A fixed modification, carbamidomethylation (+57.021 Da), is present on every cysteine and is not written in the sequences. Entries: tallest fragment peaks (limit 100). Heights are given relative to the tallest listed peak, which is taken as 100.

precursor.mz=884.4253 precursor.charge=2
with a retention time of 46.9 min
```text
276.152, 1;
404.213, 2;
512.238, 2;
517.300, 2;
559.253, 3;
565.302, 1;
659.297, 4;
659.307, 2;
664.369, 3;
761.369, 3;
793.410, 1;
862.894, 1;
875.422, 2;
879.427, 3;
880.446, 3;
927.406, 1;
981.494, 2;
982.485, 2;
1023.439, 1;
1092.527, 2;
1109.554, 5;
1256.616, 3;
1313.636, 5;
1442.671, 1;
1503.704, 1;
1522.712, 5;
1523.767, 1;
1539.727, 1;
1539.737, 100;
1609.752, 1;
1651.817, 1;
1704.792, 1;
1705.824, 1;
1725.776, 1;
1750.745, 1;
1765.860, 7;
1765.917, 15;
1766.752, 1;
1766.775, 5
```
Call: DLPEGFQTSEFLQEK
Conf.: 99%
Also possible: none
Mods: none | Molecular formula: C79H118N18O28 | Theoretical neutral mass: 1766.8363 Da | Share of listed intensity explained: 73% | Protein match: Acetyl-coenzyme A carboxylase carboxyl transferase subunit beta (accD, A0A3M7LE86) | Location: 243-257 | Taxon: Chryseobacterium nematophagum | Stretches of unproven order: D1-L2, E14-K15
Fragment assignments: 276.15 (y2); 404.21 (y3); 517.30 (y4); 664.37 (y5); 793.41 (y6); 880.45 (y7); 981.49 (y8); 1109.55 (y9); 1256.62 (y10); 1313.64 (y11); 1442.67 (y12); 1539.74 (y13); 512.24 (b5); 659.31 (b6); 1092.53 (y9-NH3); 1522.71 (y13-NH3); 761.37 (y13-H2O²⁺); 875.42 (precursor-H2O²⁺); 559.25 (PEGFQ internal)

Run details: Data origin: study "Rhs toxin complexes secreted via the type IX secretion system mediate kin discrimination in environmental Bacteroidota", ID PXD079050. The sample analysed here came from Chryseobacterium nematophagum. Sample conditions: material: culture supernatant (secreted proteins); time: overnight culture; extract: TCA precipitation. enzyme=trypsin. MS/MS acquired on timsTOF HT.